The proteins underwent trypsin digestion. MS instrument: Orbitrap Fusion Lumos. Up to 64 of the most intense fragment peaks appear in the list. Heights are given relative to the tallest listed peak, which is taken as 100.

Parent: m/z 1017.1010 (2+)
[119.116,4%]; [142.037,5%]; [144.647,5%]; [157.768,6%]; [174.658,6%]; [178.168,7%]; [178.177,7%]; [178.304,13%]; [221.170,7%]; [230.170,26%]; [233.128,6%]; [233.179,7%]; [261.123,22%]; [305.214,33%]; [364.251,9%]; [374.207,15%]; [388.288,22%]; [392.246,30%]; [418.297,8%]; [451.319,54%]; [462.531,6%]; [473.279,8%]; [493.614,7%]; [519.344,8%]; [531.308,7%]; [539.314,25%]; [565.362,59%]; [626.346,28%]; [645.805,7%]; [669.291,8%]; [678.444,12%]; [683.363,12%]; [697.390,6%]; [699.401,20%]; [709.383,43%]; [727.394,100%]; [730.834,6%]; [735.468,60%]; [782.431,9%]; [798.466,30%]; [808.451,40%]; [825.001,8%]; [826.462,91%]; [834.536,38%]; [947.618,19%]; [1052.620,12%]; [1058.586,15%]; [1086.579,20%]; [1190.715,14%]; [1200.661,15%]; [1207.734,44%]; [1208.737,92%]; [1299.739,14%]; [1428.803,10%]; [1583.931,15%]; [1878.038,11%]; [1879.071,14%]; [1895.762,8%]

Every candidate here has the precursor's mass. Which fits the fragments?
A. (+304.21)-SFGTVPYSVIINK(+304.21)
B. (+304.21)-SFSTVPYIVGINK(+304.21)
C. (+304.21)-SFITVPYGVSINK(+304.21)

B, i.e. (+304.21)-SFSTVPYIVGINK(+304.21).

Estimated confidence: very strong
Fragment assignments:
| m/z | ion |
|---|---|
| 727.394 | b4 |
| 826.462 | b5 |
| 735.468 | y4 |
| 565.362 | y2 |
| 451.319 | y1 |
| 1207.734 | y8 |
| 709.383 | b4-H2O |
| 808.451 | b5-H2O |
| 834.536 | y5 |
| 305.214 | cleaved tag |
| 798.466 | a5 |
| 392.246 | b1 |
| 626.346 | b3 |
| 539.314 | b2 |
| 261.123 | internal-PY |
| 1086.579 | b7 |
| 699.401 | a4 |
| 947.618 | y6 |
| 374.207 | internal-PYI |
| 1058.586 | a7 |
| 1190.715 | y8-NH3 |
| 678.444 | y3 |
| 364.251 | a1 |
| 473.279 | internal-VPYI |
| 233.128 | internal-PY-CO |